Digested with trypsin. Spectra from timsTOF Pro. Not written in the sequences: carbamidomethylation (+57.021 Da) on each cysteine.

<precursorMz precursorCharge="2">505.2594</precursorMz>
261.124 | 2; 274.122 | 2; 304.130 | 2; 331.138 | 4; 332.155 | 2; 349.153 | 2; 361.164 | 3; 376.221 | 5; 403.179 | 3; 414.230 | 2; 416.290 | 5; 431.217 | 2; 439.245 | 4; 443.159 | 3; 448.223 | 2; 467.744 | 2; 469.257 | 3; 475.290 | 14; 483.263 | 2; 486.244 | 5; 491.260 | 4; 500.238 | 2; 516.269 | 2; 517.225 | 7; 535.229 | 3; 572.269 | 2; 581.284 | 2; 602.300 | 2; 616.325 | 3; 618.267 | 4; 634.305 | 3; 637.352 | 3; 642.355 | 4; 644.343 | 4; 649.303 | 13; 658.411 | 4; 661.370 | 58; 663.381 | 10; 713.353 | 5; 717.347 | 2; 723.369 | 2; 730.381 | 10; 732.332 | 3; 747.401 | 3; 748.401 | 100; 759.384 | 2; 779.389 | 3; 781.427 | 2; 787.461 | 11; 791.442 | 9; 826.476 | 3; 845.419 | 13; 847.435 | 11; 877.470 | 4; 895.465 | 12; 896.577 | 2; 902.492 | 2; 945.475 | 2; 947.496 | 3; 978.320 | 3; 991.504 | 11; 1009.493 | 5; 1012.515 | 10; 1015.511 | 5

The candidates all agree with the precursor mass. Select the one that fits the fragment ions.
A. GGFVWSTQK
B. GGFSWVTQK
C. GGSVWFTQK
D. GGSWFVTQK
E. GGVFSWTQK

Final answer: B, GGFSWVTQK. A count of matched b and y ions gives 4 for A, 8 for B, 3 for C, 5 for D and 4 for E.

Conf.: very strong
Ion assignments: 376.221: y3 +TQK, 475.290: y4 +V, 661.370: y5 +W, 748.401: y6 +S, 895.465: y7 +F, 349.153: b4, 535.229: b5 +W, 634.305: b6 +V, 644.343: y5-NH3, 877.470: y7-H2O, 467.744: y8-H2O++, 331.138: b4-H2O, 517.225: b5-H2O, 717.347: b7-H2O, 274.122: internal SW